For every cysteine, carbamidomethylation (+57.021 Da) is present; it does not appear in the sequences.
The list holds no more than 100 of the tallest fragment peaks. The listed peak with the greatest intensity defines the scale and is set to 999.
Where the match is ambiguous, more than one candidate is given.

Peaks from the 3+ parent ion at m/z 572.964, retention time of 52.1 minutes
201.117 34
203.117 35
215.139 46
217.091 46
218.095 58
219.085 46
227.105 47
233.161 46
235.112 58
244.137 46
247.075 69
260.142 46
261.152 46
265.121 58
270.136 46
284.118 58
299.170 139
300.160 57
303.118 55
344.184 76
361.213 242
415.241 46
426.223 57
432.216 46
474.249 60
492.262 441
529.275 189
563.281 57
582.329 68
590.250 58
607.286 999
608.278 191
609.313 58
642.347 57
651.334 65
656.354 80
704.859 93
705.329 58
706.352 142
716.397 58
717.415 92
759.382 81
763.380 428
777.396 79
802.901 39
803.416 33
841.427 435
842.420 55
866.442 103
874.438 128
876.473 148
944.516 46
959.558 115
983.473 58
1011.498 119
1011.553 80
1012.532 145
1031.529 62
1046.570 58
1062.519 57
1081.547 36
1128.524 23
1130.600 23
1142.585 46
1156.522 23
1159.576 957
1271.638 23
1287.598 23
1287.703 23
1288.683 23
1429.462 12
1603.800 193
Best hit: IANMKPADLGVDMVSR (very strong, 99%)
Explained intensity: 56%; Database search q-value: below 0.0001; Neutral mass: 1715.870 Da; Residues whose order the peaks leave open: A2-N3, M4-K5, A7-D8, V14-R16
Interpreted peaks:
y(5): 607.29
y(11): 1159.58
y(4): 492.26
b(8): 841.43
y(7): 763.38
y(3): 361.21
y(15): 1603.80
y(8): 876.47
y(6): 706.35
b(3): 299.17
int(DM): 247.08
y(4)-H2O: 474.25
y(5)-NH3: 590.25
y(10): 1062.52
y(2)-H2O: 244.14
int(MK): 260.14

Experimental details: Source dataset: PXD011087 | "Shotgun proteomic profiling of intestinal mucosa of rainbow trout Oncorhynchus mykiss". The sample derives from Oncorhynchus mykiss. Conditions of this sample: material: posterior intestinal mucosa; treatment: Yersinia ruckeri biotype 2 (A7959-11) bath exposure; time: 3 days post exposure; extract: FASP tryptic digest. Protease used: trypsin. The measurements were made on TripleTOF 5600.